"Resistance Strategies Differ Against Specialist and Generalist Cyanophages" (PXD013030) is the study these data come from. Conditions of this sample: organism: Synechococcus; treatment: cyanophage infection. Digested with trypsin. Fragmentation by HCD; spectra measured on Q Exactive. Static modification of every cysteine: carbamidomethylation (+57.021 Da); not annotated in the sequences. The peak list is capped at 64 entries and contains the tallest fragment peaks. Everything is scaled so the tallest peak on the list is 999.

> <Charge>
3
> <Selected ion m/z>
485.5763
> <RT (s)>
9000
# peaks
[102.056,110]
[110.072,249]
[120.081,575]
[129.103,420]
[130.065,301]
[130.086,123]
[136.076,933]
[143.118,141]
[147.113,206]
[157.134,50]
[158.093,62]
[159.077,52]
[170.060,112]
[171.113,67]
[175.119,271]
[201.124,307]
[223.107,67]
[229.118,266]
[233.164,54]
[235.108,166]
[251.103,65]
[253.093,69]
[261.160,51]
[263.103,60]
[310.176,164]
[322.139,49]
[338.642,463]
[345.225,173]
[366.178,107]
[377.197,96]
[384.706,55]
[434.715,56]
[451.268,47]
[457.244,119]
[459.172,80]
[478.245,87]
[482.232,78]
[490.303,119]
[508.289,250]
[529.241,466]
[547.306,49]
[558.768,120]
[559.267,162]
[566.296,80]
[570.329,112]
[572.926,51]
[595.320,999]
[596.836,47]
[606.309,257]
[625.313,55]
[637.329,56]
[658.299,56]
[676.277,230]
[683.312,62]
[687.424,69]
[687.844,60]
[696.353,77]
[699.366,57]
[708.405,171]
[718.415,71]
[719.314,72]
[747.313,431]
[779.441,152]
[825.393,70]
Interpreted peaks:
* 175.119 = y1 +R
* 345.225 = y3 +AV
* 508.289 = y4 +Y
* 595.320 = y5 +S
* 708.405 = y6 +L
* 779.441 = y7 +A
* 253.093 = b2 +HD
* 366.178 = b3 +L
* 529.241 = b4 +Y
* 676.277 = b5 +M[+15.9949]
* 338.642 = b5++
* 747.313 = b6 +A
* 158.093 = y1-NH3
* 683.312 = b6-CH4SO
* 719.314 = a6
* 143.118 = int AV-CO
* 171.113 = int AV
* 201.124 = int LS
* 223.107 = int SY-CO
* 229.118 = int DL
* 235.108 = int YA
* 251.103 = int SY
* 322.139 = int SYA
* 110.072 = immonium H
* 136.076 = immonium Y
Rank 1: HDLYM[+15.9949]ALSYAVR, probability 0.99
Molecular formula: C65H99N17O19S | Theoretical neutral mass: 1453.7024 Da | Mass error: +3.2 ppm | Bond coverage: 9 of 11 | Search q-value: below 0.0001 | Measured neutral mass: 1453.707 Da
Probably co-isolated: KLTFLDTPGHEAFTAMR, 4+, precursor 484.50. Ions: y3 377.197, y4 478.245, b4 490.303, y5 625.313, y6 696.353, b6 718.415, y7 825.393